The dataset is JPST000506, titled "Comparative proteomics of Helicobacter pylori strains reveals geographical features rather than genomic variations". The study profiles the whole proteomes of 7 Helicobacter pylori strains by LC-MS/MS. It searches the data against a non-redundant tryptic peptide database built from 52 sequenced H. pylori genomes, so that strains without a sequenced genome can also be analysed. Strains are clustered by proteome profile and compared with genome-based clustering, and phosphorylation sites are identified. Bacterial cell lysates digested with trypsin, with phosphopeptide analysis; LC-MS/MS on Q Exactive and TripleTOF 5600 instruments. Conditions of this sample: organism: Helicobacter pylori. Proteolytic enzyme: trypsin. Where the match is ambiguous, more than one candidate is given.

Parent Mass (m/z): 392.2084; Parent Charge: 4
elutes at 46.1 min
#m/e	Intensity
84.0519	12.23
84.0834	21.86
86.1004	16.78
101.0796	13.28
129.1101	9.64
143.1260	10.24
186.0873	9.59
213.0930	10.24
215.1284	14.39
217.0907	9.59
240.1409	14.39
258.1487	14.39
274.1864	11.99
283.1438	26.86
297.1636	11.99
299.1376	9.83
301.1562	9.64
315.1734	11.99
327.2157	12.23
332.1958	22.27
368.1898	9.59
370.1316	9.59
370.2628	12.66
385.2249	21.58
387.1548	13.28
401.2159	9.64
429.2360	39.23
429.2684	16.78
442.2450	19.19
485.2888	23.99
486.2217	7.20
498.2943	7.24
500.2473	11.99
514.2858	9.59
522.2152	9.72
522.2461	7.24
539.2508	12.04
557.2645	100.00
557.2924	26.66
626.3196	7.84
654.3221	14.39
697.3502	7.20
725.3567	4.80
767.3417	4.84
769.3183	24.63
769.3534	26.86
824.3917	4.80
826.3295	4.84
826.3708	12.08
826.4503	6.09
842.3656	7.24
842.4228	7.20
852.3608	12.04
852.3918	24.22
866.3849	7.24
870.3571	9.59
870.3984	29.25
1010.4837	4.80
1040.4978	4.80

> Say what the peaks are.
332.1958 [y3 +GQK], 215.1284 [y4(2+) +P], 327.2157 [b3 +GLR], 442.2450 [b4 +D], 557.2645 [b5 +D], 654.3221 [b6 +P], 769.3534 [b7 +D], 870.3984 [b8 +T], 258.1487 [y2-NH3], 315.1734 [y3-NH3], 539.2508 [b5-H2O], 852.3918 [b8-H2O], 283.1438 [int PGQ], 385.2249 [int LRD], 500.2473 [int LRDD]

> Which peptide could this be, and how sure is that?
GLRDDPDTPAVPGQK
Confidence: confident, 99%